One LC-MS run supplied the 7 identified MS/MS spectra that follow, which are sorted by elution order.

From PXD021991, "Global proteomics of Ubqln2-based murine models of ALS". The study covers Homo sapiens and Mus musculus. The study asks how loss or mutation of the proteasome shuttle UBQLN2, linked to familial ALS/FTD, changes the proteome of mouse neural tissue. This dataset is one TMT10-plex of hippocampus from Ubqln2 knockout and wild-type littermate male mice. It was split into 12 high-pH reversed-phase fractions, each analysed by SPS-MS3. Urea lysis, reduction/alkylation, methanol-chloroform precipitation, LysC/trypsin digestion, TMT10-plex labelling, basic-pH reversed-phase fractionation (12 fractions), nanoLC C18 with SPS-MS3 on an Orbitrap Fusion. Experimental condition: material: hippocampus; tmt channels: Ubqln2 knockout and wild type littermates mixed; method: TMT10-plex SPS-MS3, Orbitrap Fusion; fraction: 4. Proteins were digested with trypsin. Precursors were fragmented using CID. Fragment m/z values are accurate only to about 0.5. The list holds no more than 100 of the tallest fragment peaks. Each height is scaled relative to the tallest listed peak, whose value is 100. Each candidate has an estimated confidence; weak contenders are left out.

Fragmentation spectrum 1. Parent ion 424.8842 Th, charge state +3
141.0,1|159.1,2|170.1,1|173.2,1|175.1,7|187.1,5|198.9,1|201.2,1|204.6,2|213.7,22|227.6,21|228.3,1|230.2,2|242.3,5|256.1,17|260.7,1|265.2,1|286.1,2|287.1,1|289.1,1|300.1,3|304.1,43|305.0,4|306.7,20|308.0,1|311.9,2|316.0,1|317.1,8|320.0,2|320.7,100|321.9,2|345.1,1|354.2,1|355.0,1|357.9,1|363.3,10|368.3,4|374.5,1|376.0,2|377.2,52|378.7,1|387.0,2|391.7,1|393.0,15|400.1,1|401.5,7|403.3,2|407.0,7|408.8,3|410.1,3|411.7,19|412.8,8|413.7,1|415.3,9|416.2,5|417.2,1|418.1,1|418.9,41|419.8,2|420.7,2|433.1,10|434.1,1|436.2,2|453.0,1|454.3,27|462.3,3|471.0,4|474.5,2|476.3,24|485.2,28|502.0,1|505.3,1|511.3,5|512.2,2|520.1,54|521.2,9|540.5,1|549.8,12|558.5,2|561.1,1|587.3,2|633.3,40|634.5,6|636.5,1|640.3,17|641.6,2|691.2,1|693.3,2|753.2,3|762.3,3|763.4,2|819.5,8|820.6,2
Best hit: (tmt)-SHGELSEER [99%]
Modified residues: a TMT 6/10/11-plex tag on the N-terminus
Chemical formula: C49[13C]4H86N15[15N]O20
Neutral mass: 1271.631 Da
Peak assignments: 320.7 [b4++] | 520.1 [y4] | 377.2 [b5++] | 304.1 [y2] | 418.9 [precursor-H2O+++] | 633.3 [y5] | 485.2 [b7++] | 454.3 [b2] | 476.3 [b7-H2O++] | 227.6 [b2++] | 411.7 [b6-H2O++] | 640.3 [b4] | 256.1 [b3++] | 549.8 [b8++] | 433.1 [y3] | 521.2 [y4 isotope] | 317.1 [b1 or y5++] | 819.5 [y7] | 175.1 [y1] | 634.5 [y5 isotope] | 511.3 [b3] | 368.3 [b5-H2O++] | 410.1 [y7++] | 762.3 [y6] | 753.2 [b5] | 763.4 [y6 isotope] | 512.2 [b3 isotope] | 820.6 [y7 isotope] | 434.1 [y3 isotope]

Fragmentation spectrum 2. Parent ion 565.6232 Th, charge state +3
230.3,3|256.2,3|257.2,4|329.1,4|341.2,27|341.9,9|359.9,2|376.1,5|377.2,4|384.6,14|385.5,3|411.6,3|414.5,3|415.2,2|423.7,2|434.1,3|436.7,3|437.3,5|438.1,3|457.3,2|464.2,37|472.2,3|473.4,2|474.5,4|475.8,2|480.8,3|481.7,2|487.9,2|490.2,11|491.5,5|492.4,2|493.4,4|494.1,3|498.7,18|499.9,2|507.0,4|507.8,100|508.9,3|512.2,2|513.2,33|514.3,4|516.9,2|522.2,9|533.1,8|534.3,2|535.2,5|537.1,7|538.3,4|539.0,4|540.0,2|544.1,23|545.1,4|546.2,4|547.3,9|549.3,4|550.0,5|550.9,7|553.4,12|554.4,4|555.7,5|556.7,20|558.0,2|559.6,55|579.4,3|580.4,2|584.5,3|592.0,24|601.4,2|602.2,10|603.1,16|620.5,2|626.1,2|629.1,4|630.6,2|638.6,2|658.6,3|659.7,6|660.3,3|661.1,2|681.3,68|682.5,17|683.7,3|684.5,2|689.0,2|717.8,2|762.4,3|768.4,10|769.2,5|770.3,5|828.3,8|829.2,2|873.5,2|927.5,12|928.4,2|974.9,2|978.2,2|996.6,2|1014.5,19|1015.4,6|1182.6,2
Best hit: (tmt)-EGEGPEVSPAPSPGR [99%]
Modified residues: a TMT 6/10/11-plex tag on the N-terminus
Chemical formula: C69[13C]4H116N19[15N]O26
Neutral mass: 1693.848 Da
Peak assignments: 507.8 [b8++] | 681.3 [y7 or b5-H2O] | 559.6 [precursor-H2O+++] | 464.2 [b7++] | 513.2 [y5] | 341.2 [y7++] | 592.0 [b10++] | 556.7 [b9++] | 1014.5 [b8] | 498.7 [y10++ or b8-H2O++] | 384.6 [y8++] | 927.5 [b7] | 490.2 [y10-NH3++ or y10-H2O++] | 768.4 [y8] | 602.2 [b4] | 547.3 [y11++ or b9-H2O++] | 828.3 [b6] | 1015.4 [b8 isotope] | 514.3 [y5 isotope] | 329.1 [y3] | 1182.6 [b10] | 829.2 [b6 isotope] | 928.4 [b7 isotope]

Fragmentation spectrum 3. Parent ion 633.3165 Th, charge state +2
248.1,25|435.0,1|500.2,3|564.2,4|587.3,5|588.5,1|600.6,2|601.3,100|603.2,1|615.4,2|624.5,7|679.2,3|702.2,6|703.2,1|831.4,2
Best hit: (tmt)-ELDDELM(ox)R [90%]
Modified residues: a TMT 6/10/11-plex tag on the N-terminus and oxidation on M7
Chemical formula: C49[13C]4H89N12[15N]O20S
Neutral mass: 1264.618 Da
Peak assignments: 624.5 [precursor-H2O++] | 702.2 [b4] | 587.3 [b3] | 564.2 [y4] | 679.2 [y5] | 831.4 [b5] | 703.2 [b4 isotope] | 435.0 [y3] | 588.5 [b3 isotope]

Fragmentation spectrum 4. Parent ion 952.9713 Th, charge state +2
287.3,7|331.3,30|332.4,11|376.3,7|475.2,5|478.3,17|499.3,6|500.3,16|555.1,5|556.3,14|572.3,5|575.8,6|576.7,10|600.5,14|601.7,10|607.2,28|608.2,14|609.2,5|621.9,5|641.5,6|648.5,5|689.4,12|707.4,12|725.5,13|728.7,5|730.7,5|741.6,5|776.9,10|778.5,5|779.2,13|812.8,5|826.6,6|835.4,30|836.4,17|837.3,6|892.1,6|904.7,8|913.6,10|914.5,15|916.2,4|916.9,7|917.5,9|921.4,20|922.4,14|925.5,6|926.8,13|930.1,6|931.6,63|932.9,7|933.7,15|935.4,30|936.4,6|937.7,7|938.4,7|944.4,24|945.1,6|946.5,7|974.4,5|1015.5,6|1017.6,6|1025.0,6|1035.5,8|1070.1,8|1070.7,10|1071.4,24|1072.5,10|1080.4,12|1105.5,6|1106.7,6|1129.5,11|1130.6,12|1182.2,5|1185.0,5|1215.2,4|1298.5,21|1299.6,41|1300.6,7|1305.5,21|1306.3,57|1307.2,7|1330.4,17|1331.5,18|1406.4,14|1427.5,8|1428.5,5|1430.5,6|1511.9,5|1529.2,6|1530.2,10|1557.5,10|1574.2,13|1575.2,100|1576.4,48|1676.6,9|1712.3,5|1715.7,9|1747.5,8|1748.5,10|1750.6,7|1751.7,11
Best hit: (tmt)-TPATPEEDLDETTTR [98%]
Modified residues: a TMT 6/10/11-plex tag on the N-terminus
Chemical formula: C76[13C]4H130N19[15N]O33
Neutral mass: 1903.928 Da
Peak assignments: 331.3 [b1] | 835.4 [y7] | 607.2 [y5] | 1298.5 [b10] | 1305.5 [y11] | 478.3 [y4] | 836.4 [y7 isotope] | 1406.4 [y12] | 608.2 [y5 isotope] | 600.5 [b4] | 1070.7 [b8] | 1427.5 [b11] | 499.3 [b3] | 826.6 [b6] | 1428.5 [b11 isotope] | 572.3 [a4]

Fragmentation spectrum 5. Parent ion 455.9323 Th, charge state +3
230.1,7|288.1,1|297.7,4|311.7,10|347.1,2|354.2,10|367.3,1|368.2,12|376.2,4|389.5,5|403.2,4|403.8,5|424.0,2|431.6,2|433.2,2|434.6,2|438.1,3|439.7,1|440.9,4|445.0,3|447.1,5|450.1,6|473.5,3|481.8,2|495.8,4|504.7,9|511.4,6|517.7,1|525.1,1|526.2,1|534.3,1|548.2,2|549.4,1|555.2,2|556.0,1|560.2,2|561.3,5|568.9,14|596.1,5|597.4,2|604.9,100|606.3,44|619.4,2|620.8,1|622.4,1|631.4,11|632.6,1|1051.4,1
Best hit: (tmt)-SSMSIAPSK(tmt) [90%]
Modified residues: a TMT 6/10/11-plex tag on the N-terminus and a TMT 6/10/11-plex tag on K9
Chemical formula: C53[13C]8H106N12[15N]2O18S
Neutral mass: 1364.775 Da
Peak assignments: 368.2 [b5++] | 631.4 [y4] | 311.7 [b4++] | 450.1 [precursor-H2O+++] | 403.8 [b6++] | 495.8 [b8++]

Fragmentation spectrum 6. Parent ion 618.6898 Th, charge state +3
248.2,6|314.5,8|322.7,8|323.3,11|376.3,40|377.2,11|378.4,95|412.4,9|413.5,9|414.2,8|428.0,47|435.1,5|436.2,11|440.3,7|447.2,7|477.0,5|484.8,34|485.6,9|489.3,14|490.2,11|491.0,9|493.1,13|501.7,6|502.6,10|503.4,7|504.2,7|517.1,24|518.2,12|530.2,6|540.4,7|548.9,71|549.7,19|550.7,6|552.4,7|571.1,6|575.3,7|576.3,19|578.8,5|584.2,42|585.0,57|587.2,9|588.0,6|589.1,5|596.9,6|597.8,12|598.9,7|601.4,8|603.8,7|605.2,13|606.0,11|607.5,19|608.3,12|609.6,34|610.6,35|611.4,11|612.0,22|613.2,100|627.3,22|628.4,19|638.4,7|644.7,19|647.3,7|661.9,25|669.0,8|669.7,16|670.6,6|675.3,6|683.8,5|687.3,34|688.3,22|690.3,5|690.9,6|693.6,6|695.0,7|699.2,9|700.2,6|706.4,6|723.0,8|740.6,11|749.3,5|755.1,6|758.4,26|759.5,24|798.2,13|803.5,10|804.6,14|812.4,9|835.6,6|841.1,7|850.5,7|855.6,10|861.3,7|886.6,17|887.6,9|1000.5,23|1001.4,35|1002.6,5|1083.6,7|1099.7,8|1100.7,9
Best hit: (tmt)-FIHQVNQAAVTIQR [99%]
Modified residues: a TMT 6/10/11-plex tag on the N-terminus
Chemical formula: C80[13C]4H137N24[15N]O22
Neutral mass: 1853.048 Da
Peak assignments: 378.4 [b4++] | 548.9 [b7++] | 428.0 [b5++] | 584.2 [b8++] | 687.3 [y6] | 484.8 [b6++] | 758.4 [y7] | 517.1 [y4] | 1000.5 [y9] | 627.3 [b3]

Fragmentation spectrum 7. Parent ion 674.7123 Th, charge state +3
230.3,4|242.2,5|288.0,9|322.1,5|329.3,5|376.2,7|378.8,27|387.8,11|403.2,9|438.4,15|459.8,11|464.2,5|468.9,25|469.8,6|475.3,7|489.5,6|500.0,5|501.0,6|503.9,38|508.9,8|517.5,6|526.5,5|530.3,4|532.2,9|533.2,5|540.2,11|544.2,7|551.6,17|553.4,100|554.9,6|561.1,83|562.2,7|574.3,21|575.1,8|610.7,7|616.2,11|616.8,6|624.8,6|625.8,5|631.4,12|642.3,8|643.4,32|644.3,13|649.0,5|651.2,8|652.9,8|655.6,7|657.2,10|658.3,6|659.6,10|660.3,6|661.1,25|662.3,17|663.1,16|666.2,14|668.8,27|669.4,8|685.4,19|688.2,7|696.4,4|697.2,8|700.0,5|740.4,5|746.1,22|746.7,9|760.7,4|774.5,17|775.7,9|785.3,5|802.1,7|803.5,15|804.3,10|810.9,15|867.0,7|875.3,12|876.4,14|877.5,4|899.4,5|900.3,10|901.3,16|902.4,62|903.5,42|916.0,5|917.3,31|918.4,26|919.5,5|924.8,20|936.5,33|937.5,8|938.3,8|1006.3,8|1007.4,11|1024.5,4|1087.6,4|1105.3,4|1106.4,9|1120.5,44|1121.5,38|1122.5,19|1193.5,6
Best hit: (tmt)-GSTVSLQPSPVTVHIDR [99%]
Modified residues: a TMT 6/10/11-plex tag on the N-terminus
Chemical formula: C85[13C]4H149N24[15N]O28
Neutral mass: 2021.115 Da
Peak assignments: 561.1 [y10++] | 902.4 [b7] | 1120.5 [y10] | 903.5 [b7 isotope] | 1121.5 [y10 isotope] | 936.5 [y8] | 643.4 [b5-H2O] | 668.8 [precursor-H2O+++] | 661.1 [b5] | 468.9 [y8++] | 574.3 [b4] | 924.8 [b16++] | 774.5 [b6 or y14++] | 810.9 [b14++] | 644.3 [b5-H2O isotope] | 540.2 [y4] | 403.2 [y3] | 937.5 [y8 isotope] | 475.3 [b3] | 867.0 [b15++] | 624.8 [y11++] | 740.4 [y6]